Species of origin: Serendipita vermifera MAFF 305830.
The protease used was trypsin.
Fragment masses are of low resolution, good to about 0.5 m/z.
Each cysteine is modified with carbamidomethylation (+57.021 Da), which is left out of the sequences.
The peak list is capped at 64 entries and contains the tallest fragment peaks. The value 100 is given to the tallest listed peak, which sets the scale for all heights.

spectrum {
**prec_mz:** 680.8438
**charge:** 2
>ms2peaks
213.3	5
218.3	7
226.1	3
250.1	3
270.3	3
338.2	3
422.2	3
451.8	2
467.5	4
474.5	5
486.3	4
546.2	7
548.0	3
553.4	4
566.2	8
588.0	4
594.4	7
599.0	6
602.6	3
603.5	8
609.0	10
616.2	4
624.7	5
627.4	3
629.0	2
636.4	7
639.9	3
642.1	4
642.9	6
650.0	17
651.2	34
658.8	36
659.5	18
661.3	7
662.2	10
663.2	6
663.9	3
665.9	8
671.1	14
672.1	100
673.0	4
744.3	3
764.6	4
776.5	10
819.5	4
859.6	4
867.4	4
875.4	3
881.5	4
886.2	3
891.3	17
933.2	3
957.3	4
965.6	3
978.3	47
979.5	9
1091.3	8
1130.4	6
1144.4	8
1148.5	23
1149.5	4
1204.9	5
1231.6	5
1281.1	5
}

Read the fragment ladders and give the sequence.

The precursor ion (m/z 680.8438, charge 2+) has a neutral mass of 1359.673 Da.

y series, read from the C-terminus, beginning at water plus a proton (19.018):
y? 546.2: +527.2 = an open gap
y? 661.3: +115.1 = D
y? 776.5: +115.2 = D
y? 891.3: +114.8 = D
y? 978.3: +87.0 = S
y? 1091.3: +113.0 = L/I
y? 1148.5: +57.2 = G
Mass difference, last y ion to MH+: 212.2 = maybe D + P, or L/I + V; order not shown

b-ion ladder, read starting at the N-terminus, from a single proton (1.007):
b2 213.3: +212.3 = maybe D + P, or L/I + V; order not shown
b3 270.3: +57.0 = G
b? 886.2: +615.9 = an open gap
b? 957.3: +71.1 = A
Step from the last b ion to MH+ less water: 385.4 = an open gap

Given the precursor mass, the b ion at 886.2 and the y ion at 546.2 break bonds that are 70.7 apart: A

That gives [gap 212.3]GLSDDDAA[gap 385.4]; these steps do not settle the rest. Any L could be I.

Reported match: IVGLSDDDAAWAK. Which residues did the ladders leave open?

- IV: calculated 212.152, observed 212.3
- WAK: calculated 385.211, observed 385.4
Whole peptide: calculated 1359.667 Da, measured 1359.673.

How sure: 0.99
Ions assigned: b_2+ (213.3), b_3+ (270.3), y_5+ (546.2), y_6+ (661.3), parent-H2O++ (672.1), y_7+ (776.5), b_9+ (886.2), y_8+ (891.3), b_10+ (957.3), y_9+ (978.3), y_10+ (1091.3), y_11-H2O+ (1130.4), y_11+ (1148.5), y_11+ iso1 (1149.5)